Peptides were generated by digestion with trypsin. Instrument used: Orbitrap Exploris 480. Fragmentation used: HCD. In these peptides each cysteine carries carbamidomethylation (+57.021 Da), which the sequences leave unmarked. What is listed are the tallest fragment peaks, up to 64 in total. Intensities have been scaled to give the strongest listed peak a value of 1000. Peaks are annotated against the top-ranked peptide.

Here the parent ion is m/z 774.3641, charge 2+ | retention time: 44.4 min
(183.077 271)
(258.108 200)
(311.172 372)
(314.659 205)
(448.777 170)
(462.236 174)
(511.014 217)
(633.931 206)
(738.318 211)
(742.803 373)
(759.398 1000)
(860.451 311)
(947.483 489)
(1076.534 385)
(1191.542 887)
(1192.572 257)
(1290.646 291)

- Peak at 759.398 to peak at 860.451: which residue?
  For a gap of 101.053, the match is threonine (T), with residue mass 101.048.

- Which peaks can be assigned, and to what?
  462.236 -> y4 | 759.398 -> y7 +PTV | 860.451 -> y8 +T | 947.483 -> y9 +S | 1076.534 -> y10 +E | 1191.542 -> y11 +D | 258.108 -> b3 +EAG | 183.077 -> b2-18

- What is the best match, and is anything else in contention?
  EAGVDESTPTVSEAR 99%

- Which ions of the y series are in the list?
  y4, y7, y8, y9, y10 and y11.